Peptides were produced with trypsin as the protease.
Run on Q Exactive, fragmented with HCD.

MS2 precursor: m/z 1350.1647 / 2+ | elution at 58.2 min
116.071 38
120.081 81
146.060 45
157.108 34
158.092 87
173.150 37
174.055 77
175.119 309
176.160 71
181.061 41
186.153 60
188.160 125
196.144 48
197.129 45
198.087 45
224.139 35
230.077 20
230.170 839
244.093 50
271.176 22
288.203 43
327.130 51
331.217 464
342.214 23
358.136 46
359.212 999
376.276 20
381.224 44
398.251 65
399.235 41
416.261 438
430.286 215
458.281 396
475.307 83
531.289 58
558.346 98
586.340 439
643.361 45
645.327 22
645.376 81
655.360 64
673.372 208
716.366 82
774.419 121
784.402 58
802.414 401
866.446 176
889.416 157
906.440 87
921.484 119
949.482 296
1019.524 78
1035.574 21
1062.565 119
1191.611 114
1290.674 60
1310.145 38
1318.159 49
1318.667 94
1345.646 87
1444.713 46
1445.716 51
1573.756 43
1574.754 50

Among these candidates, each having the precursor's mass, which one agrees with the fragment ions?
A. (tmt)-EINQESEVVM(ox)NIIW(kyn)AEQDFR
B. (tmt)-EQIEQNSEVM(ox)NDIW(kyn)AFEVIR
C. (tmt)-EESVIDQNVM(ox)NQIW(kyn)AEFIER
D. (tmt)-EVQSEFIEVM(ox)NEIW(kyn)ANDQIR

Result: D, (tmt)-EVQSEFIEVM(ox)NEIW(kyn)ANDQIR.

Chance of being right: 90%
Peak assignments: 120.081 = immonium F; 157.108 = y1-H2O; 158.092 = y1-NH3; 175.119 = y1; 230.077 = int ND; 230.170 = intact tag; 244.093 = int NE; 271.176 = y2-NH3; 288.203 = y2; 331.217 = a1; 358.136 = int NDQ; 359.212 = b1; 398.251 = y3-H2O; 399.235 = y3-NH3; 416.261 = y3; 430.286 = a2; 458.281 = b2; 531.289 = y4; 558.346 = a3; 586.340 = b3; 645.327 = y5; 645.376 = a4; 655.360 = b4-H2O; 673.372 = b4; 716.366 = y6; 774.419 = a5; 784.402 = b5-H2O; 802.414 = b5; 889.416 = y7-NH3; 906.440 = y7; 921.484 = a6; 949.482 = b6; 1019.524 = y8; 1062.565 = b7; 1191.611 = b8; 1290.674 = b9; 1318.159 = parent-CH4SO^2; 1318.667 = parent-CH4SO^2+i; 1345.646 = y11-CH4SO; 1444.713 = y12-CH4SO; 1445.716 = y12-CH4SO+i; 1573.756 = y13-CH4SO; 1574.754 = y13-CH4SO+i